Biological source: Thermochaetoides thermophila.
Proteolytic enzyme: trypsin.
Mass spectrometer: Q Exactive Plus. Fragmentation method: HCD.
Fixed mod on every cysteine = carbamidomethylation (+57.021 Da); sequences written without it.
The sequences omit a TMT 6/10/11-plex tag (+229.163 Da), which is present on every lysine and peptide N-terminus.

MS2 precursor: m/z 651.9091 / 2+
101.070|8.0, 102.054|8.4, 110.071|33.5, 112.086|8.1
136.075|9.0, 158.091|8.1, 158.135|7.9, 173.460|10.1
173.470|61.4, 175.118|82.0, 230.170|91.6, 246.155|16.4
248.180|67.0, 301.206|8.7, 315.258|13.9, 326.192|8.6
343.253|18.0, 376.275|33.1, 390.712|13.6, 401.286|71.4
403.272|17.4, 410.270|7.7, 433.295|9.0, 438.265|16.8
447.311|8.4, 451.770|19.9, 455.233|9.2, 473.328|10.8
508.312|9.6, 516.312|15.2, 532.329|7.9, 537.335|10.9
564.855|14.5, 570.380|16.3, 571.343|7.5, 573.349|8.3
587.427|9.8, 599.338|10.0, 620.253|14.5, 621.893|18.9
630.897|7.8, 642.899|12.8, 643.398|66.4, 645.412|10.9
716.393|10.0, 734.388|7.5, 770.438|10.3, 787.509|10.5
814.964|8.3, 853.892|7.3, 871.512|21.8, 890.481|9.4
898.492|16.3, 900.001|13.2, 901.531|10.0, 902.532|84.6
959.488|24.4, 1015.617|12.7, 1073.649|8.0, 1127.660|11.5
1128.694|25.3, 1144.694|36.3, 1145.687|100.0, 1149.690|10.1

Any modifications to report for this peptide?
No, there is none to report.

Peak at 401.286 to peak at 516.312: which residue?
Delta = 115.026; match: aspartate (D) (residue mass 115.027).

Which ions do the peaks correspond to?
230.170  whole tag
902.532  b4
175.118  y1
401.286  y3
643.398  parent-NH3++
1128.694  b6
451.770  b4++
516.312  y4
564.855  b6++
642.899  parent-H2O++
1015.617  b5
787.509  b3
716.393  y6
587.427  b1
508.312  b5++
102.054  immonium E
112.086  immonium R-NH3
158.091  y1-NH3

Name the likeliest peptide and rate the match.
KAEDLLR
ID confidence: good, 90%
Competing matches: none

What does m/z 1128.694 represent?
m/z 1128.694: b6, the first 6 residues (KAEDLL), charge 1+.

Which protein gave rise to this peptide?
T-complex protein 1 subunit theta-like protein (CTHT_0026160, G0S6B5, Chaetomium thermophilum), residues 113 to 119.